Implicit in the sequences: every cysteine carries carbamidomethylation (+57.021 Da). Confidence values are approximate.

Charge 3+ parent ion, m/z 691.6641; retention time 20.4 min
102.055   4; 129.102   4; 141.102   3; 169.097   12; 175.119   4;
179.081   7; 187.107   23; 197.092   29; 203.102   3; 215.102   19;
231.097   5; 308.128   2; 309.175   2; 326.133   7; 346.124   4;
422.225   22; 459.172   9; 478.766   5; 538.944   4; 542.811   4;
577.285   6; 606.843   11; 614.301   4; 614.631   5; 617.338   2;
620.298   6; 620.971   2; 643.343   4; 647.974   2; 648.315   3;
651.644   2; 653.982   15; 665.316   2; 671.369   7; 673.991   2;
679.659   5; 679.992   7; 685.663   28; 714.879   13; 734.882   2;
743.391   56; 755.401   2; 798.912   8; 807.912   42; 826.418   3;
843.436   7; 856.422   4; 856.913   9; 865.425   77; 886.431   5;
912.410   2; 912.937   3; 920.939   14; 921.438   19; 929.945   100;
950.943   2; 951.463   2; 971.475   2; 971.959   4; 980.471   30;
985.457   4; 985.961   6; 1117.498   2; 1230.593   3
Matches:
1. (+42.01)-ATEDEGSEQKIPEATNRR (confidence 0.99)
PTMs: acetylation on the N-terminus | Precursor mass error: -3.2 ppm | Explained intensity: 85% | Bonds covered: 13 of 17 | Neutral mass: 2071.970 Da | Stretches of unproven order: P12-E13, A14-R17
Fragment annotation: y1 at 175.119 | y5^2+ at 309.175 | y7 at 843.436 | y7^2+ at 422.225 | y8^2+ at 478.766 | y9^2+ at 542.811 | y10^2+ at 606.843 | y11^2+ at 671.369 | y12^2+ at 714.879 | y13^2+ at 743.391 | y14^2+ at 807.912 | y15^2+ at 865.425 | y15^3+ at 577.285 | y16^2+ at 929.945 | y16^3+ at 620.298 | y17^2+ at 980.471 | y17^3+ at 653.982 | b2 at 215.102 | b4 at 459.172 | y7-NH3 at 826.418 | y13-NH3^2+ at 734.882 | y14-H2O^2+ at 798.912 | y15-H2O^2+ at 856.422 | y15-NH3^2+ at 856.913 | y16-H2O^2+ at 920.939 | y16-NH3^2+ at 921.438 | y17-NH3^2+ at 971.959 | b2-H2O at 197.092 | b3-H2O at 326.133 | a2 at 187.107 | prec-H2O^3+ at 685.663 | internal-TE-CO at 203.102 | internal-TE at 231.097 | internal-TED at 346.124 | imm. E at 102.055

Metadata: Sample: Homo sapiens. Proteolysis: trypsin. Fragmentation | HCD.